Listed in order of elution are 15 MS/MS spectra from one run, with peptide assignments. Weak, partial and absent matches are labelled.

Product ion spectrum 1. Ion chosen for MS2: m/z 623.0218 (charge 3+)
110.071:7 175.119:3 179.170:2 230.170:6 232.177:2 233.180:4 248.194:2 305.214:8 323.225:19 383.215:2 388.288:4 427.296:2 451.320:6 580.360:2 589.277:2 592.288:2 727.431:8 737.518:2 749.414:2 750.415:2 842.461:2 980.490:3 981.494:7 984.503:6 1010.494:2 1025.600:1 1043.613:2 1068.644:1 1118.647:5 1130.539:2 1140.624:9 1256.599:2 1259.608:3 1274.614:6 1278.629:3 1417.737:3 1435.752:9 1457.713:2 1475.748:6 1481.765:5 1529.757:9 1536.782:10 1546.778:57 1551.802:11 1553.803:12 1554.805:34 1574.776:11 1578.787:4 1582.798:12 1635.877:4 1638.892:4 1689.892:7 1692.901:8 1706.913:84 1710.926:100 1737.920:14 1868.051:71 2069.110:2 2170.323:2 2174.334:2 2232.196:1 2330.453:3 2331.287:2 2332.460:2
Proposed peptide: (tmtpro)-K(tmtpro)HEDFEK(tmtpro) and a sodium ion in place of a proton (+21.982 Da), position not fixed by the fragments (low)
Labelled peaks: 451.320 = y1, 580.360 = y2, 727.431 = y3, 842.461 = y4, 1130.539 = y6, 737.518 = b1, 1025.600 = b3, 1140.624 = b4, 110.071 = immonium H, 305.214 = tag ion

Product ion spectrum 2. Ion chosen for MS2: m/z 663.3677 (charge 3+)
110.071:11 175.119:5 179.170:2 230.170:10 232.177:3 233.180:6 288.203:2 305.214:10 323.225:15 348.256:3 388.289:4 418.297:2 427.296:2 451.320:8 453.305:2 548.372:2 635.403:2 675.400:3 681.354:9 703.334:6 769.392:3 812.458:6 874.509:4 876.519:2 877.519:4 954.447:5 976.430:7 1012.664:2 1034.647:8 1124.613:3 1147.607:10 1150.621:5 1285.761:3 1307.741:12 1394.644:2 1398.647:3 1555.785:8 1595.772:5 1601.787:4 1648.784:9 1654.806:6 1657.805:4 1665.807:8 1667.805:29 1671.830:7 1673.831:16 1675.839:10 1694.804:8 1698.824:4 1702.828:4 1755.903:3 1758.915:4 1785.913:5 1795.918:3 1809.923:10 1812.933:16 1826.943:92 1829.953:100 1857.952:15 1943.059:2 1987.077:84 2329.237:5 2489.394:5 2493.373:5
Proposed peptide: not identified

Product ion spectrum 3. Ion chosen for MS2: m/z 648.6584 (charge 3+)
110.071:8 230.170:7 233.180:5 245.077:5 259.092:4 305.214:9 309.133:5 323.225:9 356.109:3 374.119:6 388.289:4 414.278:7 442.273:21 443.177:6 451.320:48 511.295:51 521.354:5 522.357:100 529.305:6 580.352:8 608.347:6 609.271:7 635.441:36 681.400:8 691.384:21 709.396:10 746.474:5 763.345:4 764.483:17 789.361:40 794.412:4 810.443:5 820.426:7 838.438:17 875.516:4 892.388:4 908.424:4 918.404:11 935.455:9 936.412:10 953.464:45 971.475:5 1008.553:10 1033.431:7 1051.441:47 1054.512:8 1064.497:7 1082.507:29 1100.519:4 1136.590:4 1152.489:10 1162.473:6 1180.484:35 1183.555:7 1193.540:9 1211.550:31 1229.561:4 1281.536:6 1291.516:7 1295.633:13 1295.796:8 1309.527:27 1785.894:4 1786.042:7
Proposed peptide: (tmtpro)-HS(ph)PTEDEEIAK(tmtpro) (high)
PTMs: a TMTpro tag on the N-terminus, phosphorylation on S2 and a TMTpro tag on K11; Precursor error: -0.0 ppm; Cleavages seen: 8 of 10
Labelled peaks: 451.320 = y1, 522.357 = y2, 635.441 = y3, 764.483 = y4, 1008.553 = y6, 442.273 = b1, 609.271 = b2, 936.412 = b5, 1051.441 = b6, 1180.484 = b7, 1309.527 = b8, 746.474 = y4-H2O, 875.516 = y5-H2O, 511.295 = b2-H3PO4, 608.347 = b3-H3PO4, 709.396 = b4-H3PO4, 789.361 = b4-H2O, 838.438 = b5-H3PO4, 918.404 = b5-H2O, 953.464 = b6-H3PO4, 1033.431 = b6-H2O, 1082.507 = b7-H3PO4, 1162.473 = b7-H2O, 1211.550 = b8-H3PO4, 1291.516 = b8-H2O, 414.278 = a1, 908.424 = a5, 1152.489 = a7, 1281.536 = a8, 245.077 = internal ED, 259.092 = internal EE, 356.109 = internal EDE-H2O, 374.119 = internal EDE, 443.177 = internal PTED, 110.071 = immonium H, 305.214 = tag ion

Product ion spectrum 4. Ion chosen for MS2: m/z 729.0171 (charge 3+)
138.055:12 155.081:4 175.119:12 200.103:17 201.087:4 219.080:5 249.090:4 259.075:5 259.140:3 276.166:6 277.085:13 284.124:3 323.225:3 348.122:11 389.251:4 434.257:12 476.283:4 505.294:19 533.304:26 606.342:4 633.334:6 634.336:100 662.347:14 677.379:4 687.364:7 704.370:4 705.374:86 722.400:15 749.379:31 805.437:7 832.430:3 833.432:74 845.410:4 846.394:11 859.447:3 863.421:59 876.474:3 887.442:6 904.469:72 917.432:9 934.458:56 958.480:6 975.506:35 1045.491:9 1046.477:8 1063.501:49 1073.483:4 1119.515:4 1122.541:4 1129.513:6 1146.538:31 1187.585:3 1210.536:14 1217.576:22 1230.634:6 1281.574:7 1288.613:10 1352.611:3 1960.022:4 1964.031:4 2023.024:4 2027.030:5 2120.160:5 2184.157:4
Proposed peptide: (tmtpro)-EAEAQAAM(ox)EANSEGSLTR (very high)
PTMs: a TMTpro tag on the N-terminus and oxidation on M8; Precursor error: +0.2 ppm; Cleavages seen: 17 of 17
Labelled peaks: 175.119 = y1, 276.166 = y2, 389.251 = y3, 476.283 = y4, 533.304 = y5, 662.347 = y6, 749.379 = y7, 863.421 = y8, 934.458 = y9, 1063.501 = y10, 1210.536 = y11, 1281.574 = y12, 1352.611 = y13, 434.257 = b1, 505.294 = b2, 634.336 = b3, 705.374 = b4, 833.432 = b5, 904.469 = b6, 975.506 = b7, 1122.541 = b8, 259.140 = y2-NH3, 845.410 = y8-H2O, 846.394 = y8-NH3, 917.432 = y9-NH3, 1045.491 = y10-H2O, 1046.477 = y10-NH3, 1146.538 = y11-CH4SO, 1217.576 = y12-CH4SO, 1288.613 = y13-CH4SO, 687.364 = b4-H2O, 887.442 = b6-NH3, 958.480 = b7-NH3, 1187.585 = b9-CH4SO, 606.342 = a3, 677.379 = a4, 805.437 = a5, 876.474 = a6, 200.103 = internal AQ, 201.087 = internal AE, 219.080 = internal AM(ox), 249.090 = internal M(ox)E-CO, 259.075 = internal M(ox)E-H2O, 277.085 = internal M(ox)E, 348.122 = internal AM(ox)E

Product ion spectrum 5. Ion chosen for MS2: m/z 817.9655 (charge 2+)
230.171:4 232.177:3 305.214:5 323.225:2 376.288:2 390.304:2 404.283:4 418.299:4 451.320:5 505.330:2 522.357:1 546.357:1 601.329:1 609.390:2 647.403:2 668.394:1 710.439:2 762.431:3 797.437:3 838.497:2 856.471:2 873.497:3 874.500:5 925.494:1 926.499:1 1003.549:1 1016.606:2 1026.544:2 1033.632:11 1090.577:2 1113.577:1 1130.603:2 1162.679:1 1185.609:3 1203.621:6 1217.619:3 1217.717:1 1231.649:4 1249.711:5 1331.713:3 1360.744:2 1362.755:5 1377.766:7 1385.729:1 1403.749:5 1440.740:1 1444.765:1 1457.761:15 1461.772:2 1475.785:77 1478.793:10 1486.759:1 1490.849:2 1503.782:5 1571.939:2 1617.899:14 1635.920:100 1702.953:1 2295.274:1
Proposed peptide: (tmtpro)-VTYEQTSAK(tmtpro) (high)
PTMs: a TMTpro tag on the N-terminus and a TMTpro tag on K9; Precursor error: -0.5 ppm; Cleavages seen: 8 of 8
Labelled peaks: 451.320 = y1, 522.357 = y2, 609.390 = y3, 710.439 = y4, 838.497 = y5, 1130.603 = y7, 1231.649 = y8, 404.283 = b1, 505.330 = b2, 668.394 = b3, 797.437 = b4, 925.494 = b5, 1026.544 = b6, 1113.577 = b7, 376.288 = a1, 305.214 = tag ion, 926.499 = b5 M+1

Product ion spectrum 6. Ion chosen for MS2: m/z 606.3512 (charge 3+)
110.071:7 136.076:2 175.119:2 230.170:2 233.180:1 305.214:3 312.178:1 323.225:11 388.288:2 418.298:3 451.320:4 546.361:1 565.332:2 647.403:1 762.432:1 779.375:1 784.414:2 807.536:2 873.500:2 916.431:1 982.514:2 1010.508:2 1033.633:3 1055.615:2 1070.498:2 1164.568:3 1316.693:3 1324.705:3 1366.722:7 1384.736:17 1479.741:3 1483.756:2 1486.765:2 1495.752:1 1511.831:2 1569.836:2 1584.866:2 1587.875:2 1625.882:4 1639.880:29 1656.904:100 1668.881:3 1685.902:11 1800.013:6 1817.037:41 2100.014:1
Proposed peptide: (tmtpro)-LQSEPESIRK(tmtpro) with a sodium ion in place of a proton (+21.982 Da) (unlocalised) (low)
Labelled peaks: 451.320 = y1, 807.536 = y4, 1033.633 = y6, 418.298 = b1, 546.361 = b2, 784.414 = b4, 1010.508 = b6, 1366.722 = b9, 982.514 = a6, 1817.037 = precursor, 305.214 = tag ion

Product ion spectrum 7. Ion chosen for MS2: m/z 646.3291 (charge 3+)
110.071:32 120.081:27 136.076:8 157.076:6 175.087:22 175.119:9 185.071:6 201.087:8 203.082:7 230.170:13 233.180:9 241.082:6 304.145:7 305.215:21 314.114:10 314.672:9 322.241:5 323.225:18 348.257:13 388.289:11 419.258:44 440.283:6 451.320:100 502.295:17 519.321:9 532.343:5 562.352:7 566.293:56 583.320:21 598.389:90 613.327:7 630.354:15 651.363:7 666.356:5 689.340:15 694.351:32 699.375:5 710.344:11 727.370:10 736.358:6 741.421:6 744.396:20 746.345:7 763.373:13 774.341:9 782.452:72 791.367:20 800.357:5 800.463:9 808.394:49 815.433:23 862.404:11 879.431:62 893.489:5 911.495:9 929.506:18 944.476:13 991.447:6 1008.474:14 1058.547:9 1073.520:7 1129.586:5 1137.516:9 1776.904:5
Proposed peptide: (tmtpro)-NM(ox)QNAEEW(ox)FK(tmtpro) (high)
PTMs: a TMTpro tag on the N-terminus, oxidation on M2, oxidation on W8 and a TMTpro tag on K10; Precursor error: +0.5 ppm; Cleavages seen: 9 of 9
Labelled peaks: 451.320 = y1, 598.389 = y2, 800.463 = y3, 929.506 = y4, 1058.547 = y5, 1129.586 = y6, 419.258 = b1, 566.293 = b2, 694.351 = b3, 808.394 = b4, 879.431 = b5, 1008.474 = b6, 1137.516 = b7, 782.452 = y3-H2O, 911.495 = y4-H2O, 502.295 = b2-CH4SO, 630.354 = b3-CH4SO, 744.396 = b4-CH4SO, 791.367 = b4-NH3, 815.433 = b5-CH4SO, 862.404 = b5-NH3, 944.476 = b6-CH4SO, 991.447 = b6-NH3, 1073.520 = b7-CH4SO, 666.356 = a3, 201.087 = internal AE, 120.081 = immonium F, 305.215 = tag ion

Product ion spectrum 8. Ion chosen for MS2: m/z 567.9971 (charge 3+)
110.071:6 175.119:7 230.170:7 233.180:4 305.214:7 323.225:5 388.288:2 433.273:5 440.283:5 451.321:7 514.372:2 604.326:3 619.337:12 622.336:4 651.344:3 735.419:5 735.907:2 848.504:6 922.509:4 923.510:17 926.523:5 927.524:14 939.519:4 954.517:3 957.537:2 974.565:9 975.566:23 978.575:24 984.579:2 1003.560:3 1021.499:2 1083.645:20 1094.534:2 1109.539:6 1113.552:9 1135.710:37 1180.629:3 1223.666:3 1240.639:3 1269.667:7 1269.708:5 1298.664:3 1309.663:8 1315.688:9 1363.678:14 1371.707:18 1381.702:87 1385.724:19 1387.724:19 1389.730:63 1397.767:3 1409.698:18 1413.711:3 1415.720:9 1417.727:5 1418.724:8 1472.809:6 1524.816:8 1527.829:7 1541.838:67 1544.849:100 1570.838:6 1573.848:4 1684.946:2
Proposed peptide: unidentified

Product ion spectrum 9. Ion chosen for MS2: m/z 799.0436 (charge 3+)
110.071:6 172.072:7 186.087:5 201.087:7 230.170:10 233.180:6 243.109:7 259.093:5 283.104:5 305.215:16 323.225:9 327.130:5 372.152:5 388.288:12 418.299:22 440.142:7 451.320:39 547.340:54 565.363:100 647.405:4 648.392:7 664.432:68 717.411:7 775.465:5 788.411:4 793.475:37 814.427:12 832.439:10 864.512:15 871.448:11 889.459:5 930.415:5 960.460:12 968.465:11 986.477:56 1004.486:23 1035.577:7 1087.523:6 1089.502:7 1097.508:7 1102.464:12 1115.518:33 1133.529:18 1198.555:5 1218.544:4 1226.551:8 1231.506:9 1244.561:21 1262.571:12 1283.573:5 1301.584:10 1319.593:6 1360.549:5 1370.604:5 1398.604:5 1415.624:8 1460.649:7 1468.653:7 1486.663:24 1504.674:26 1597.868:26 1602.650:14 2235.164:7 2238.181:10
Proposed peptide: (tmtpro)-LETS(ph)DGDEEGNAEVNK(tmtpro) (very high)
PTMs: a TMTpro tag on the N-terminus, phosphorylation on S4 and a TMTpro tag on K16; Precursor error: +0.2 ppm; Cleavages seen: 12 of 15
Labelled peaks: 451.320 = y1, 565.363 = y2, 664.432 = y3, 793.475 = y4, 864.512 = y5, 1035.577 = y7, 418.299 = b1, 547.340 = b2, 648.392 = b3, 930.415 = b5, 1102.464 = b7, 1231.506 = b8, 1360.549 = b9, 1602.650 = b12, 647.405 = y3-NH3, 775.465 = y4-H2O, 717.411 = b4-H3PO4, 832.439 = b5-H3PO4, 889.459 = b6-H3PO4, 1004.486 = b7-H3PO4, 1133.529 = b8-H3PO4, 1262.571 = b9-H3PO4, 1319.593 = b10-H3PO4, 1504.674 = b12-H3PO4, 172.072 = internal GN, 186.087 = internal NA, 201.087 = internal AE, 243.109 = internal GNA, 259.093 = internal EE, 372.152 = internal EGNA, 305.215 = tag ion

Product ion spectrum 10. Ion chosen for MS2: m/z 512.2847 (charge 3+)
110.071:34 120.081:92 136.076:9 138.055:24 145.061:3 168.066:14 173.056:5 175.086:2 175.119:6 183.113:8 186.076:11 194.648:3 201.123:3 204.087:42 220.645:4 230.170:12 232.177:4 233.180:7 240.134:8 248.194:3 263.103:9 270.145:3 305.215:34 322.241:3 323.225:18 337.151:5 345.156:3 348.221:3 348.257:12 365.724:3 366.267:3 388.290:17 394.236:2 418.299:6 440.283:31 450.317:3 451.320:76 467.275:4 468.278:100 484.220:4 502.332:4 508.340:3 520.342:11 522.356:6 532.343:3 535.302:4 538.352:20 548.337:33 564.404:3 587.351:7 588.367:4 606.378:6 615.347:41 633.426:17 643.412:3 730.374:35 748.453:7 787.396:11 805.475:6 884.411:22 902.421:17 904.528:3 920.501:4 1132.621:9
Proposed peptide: (tmtpro)-YFDGDLS(-h2o)K(tmtpro) (moderate) / (tmtpro)-YFDGD(-h2o)LSK(tmtpro) (very low)
Positional isomers that this scan does not fully resolve.
Labelled peaks for the first candidate: 451.320 = y1, 520.342 = y2, 633.426 = y3, 748.453 = y4, 805.475 = y5, 920.501 = y6, 468.278 = b1, 615.347 = b2, 730.374 = b3, 787.396 = b4, 902.421 = b5, 502.332 = y2-H2O, 365.724 = y4-H2O^2, 394.236 = y5-H2O^2, 884.411 = b5-H2O, 440.283 = a1, 587.351 = a2, 145.061 = internal DG-CO, 173.056 = internal DG, 183.113 = internal LS(-h2o), 263.103 = internal FD, 120.081 = immonium F, 136.076 = immonium Y, 305.215 = tag ion

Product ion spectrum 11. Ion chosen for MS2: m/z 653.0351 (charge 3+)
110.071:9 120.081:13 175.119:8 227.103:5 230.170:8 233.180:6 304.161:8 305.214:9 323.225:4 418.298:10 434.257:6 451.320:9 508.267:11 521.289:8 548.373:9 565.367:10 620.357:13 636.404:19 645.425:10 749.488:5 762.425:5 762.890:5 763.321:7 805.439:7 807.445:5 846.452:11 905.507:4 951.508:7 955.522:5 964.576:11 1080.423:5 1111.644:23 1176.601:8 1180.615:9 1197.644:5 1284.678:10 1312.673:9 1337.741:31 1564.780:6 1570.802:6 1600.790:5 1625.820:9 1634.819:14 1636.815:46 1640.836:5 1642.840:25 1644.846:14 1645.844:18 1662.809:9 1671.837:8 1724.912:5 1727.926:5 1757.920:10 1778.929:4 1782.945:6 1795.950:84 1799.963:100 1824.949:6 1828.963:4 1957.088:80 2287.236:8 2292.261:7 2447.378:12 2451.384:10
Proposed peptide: no reliable match

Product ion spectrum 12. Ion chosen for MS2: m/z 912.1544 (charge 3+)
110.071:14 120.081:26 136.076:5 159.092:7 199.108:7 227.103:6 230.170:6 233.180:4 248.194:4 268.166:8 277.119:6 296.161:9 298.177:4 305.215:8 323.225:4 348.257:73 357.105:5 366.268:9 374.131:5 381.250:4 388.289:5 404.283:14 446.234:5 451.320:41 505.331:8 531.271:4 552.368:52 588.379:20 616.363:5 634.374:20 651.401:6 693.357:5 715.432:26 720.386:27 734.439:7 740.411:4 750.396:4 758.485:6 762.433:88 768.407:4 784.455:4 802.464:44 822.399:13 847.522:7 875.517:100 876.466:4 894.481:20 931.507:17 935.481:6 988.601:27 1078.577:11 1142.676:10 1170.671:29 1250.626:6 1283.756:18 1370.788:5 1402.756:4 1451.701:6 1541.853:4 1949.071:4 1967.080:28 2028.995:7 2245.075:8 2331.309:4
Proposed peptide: (tmtpro)-VTEQLIE(-h2o)AISNGDFESYTK(tmtpro) (high)
PTMs: a TMTpro tag on the N-terminus, dehydration on E7 and a TMTpro tag on K19; Precursor error: +2.0 ppm; Cleavages seen: 17 of 18
Labelled peaks: 451.320 = y1, 552.368 = y2, 715.432 = y3, 802.464 = y4, 931.507 = y5, 1078.577 = y6, 1250.626 = y8, 1451.701 = y10, 404.283 = b1, 505.331 = b2, 634.374 = b3, 762.433 = b4, 875.517 = b5, 988.601 = b6, 1170.671 = b8, 1283.756 = b9, 1370.788 = b10, 1541.853 = b12, 784.455 = y4-H2O, 616.363 = b3-H2O, 734.439 = a4, 847.522 = a5, 1142.676 = a8, 277.119 = internal FE, 296.161 = internal IE(-h2o)A, 374.131 = internal SNGD, 120.081 = immonium F, 136.076 = immonium Y, 305.215 = tag ion

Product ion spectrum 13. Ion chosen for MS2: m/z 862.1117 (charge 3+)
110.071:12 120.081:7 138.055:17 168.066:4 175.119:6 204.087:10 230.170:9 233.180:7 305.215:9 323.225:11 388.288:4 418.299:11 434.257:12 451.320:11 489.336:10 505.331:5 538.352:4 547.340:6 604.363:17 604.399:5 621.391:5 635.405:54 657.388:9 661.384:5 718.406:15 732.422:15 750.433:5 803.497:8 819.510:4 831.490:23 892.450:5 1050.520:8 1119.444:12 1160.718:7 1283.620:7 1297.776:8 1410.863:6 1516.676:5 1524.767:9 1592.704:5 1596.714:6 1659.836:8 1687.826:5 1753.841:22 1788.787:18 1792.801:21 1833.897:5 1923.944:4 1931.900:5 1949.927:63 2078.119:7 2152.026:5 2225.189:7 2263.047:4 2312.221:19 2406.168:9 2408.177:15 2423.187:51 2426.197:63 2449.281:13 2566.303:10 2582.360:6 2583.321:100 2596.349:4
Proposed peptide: (tmtpro)-ELNGLPIMESNYFDPSK(tmtpro) and a sodium ion in place of a proton (+21.982 Da), position not fixed by the fragments (high)
Labelled peaks: 451.320 = y1, 538.352 = y2, 635.405 = y3, 750.433 = y4, 1753.841 = y12, 1923.944 = y14, 434.257 = b1, 547.340 = b2, 661.384 = b3, 718.406 = b4, 831.490 = b5, 1524.767 = b11, 1687.826 = b12, 1949.927 = b14, 732.422 = y4-H2O, 1931.900 = b14-H2O, 803.497 = a5, 1659.836 = a12, 120.081 = immonium F, 305.215 = tag ion

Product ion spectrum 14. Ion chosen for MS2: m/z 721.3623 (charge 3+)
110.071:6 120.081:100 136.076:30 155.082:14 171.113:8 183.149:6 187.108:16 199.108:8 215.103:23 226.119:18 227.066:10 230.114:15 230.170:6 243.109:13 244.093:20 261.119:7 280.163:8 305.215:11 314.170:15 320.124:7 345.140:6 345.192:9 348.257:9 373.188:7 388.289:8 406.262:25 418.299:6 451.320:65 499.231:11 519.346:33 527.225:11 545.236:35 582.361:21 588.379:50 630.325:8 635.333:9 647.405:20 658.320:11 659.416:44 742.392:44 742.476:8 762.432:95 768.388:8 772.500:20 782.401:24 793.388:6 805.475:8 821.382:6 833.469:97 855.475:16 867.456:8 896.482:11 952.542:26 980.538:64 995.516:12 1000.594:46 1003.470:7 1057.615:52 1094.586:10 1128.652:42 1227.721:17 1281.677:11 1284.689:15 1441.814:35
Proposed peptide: (tmtpro)-TLQDAFPGAFGDLYTQN (high)
PTMs: a TMTpro tag on the N-terminus; Precursor error: -0.1 ppm; Cleavages seen: 7 of 16
Labelled peaks: 261.119 = y2, 406.262 = b1, 519.346 = b2, 647.405 = b3, 762.432 = b4, 833.469 = b5, 980.538 = b6, 243.109 = y2-H2O, 244.093 = y2-NH3, 345.140 = y3-NH3, 805.475 = a5, 952.542 = a6, 226.119 = internal PGA, 320.124 = internal FGD, 373.188 = internal AFPG, 545.236 = internal PGAFGD, 120.081 = immonium F, 136.076 = immonium Y, 305.215 = tag ion

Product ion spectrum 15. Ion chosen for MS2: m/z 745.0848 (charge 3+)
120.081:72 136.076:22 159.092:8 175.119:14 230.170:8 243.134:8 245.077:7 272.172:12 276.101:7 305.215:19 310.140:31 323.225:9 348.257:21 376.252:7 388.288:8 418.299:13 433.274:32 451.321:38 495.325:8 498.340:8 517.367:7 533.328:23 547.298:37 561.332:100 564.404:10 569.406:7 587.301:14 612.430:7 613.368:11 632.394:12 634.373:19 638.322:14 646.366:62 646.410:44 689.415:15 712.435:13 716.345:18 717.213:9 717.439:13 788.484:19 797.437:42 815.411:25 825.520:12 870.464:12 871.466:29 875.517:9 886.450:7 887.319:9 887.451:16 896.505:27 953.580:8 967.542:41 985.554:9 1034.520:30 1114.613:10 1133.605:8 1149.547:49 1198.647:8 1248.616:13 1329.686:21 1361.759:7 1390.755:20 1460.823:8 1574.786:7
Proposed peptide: (tmtpro)-LVDGVSEEFQLVDLLPR (very high)
PTMs: a TMTpro tag on the N-terminus; Precursor error: -0.0 ppm; Cleavages seen: 14 of 16
Labelled peaks: 175.119 = y1, 272.172 = y2, 498.340 = y4, 613.368 = y5, 712.435 = y6, 825.520 = y7, 953.580 = y8, 418.299 = b1, 517.367 = b2, 632.394 = b3, 689.415 = b4, 788.484 = b5, 875.517 = b6, 1133.605 = b8, 120.081 = immonium F, 305.215 = tag ion

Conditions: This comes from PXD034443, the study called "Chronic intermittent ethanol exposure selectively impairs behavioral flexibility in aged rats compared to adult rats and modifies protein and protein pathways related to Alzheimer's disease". The sample analysed here came from Rattus norvegicus. The proteins were cleaved with trypsin. Instrument used: Q Exactive HF.